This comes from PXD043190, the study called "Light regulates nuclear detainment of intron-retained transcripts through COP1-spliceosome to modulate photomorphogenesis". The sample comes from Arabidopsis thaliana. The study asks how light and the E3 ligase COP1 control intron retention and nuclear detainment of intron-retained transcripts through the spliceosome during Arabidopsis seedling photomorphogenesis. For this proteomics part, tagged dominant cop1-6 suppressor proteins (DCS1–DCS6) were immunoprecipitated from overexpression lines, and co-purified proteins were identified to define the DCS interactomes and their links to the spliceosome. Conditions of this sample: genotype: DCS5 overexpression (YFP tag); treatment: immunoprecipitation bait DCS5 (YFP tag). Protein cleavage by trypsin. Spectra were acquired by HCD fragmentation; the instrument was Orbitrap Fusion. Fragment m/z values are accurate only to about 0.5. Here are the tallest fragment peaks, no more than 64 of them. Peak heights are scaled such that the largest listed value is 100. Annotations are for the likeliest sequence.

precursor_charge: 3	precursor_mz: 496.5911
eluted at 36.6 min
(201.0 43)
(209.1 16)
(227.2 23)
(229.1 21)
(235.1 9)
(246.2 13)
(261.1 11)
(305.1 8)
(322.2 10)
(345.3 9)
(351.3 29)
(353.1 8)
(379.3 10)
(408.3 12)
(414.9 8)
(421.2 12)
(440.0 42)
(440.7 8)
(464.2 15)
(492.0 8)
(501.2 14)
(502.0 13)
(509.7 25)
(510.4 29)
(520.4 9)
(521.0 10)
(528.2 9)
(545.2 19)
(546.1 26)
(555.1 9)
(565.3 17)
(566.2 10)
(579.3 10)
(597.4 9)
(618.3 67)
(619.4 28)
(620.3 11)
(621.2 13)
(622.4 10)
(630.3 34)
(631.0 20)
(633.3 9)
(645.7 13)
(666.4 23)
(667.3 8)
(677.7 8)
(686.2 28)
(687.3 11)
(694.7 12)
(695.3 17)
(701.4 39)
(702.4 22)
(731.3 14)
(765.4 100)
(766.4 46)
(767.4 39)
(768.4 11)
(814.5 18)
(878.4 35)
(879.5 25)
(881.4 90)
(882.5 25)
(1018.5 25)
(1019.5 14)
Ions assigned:
| m/z | ion |
|---|---|
| 322.2 | y2 +FR |
| 421.2 | y3 +V |
| 565.3 | y5 +GS |
| 666.4 | y6 +T |
| 881.4 | y8 +NT |
| 1018.5 | y9 +H |
| 509.7 | y9++ |
| 545.2 | y10++ +A |
| 630.3 | y12++ +GI |
| 695.3 | y13++ +E |
| 229.1 | b2 +VE |
| 305.1 | y2-NH3 |
| 201.0 | a2 |
| 579.3 | a6 |
| 667.3 | y6 isotope |
| 882.5 | y8 isotope |
| 1019.5 | y9 isotope |
Rank 1: VEGIAHNTTGSVFR (secure, 99%)
Modifications: none; Formula: C64H102N20O21; Monoisotopic mass: 1486.7528 Da; Intensity explained: 30%; Cleavages seen: 9 of 13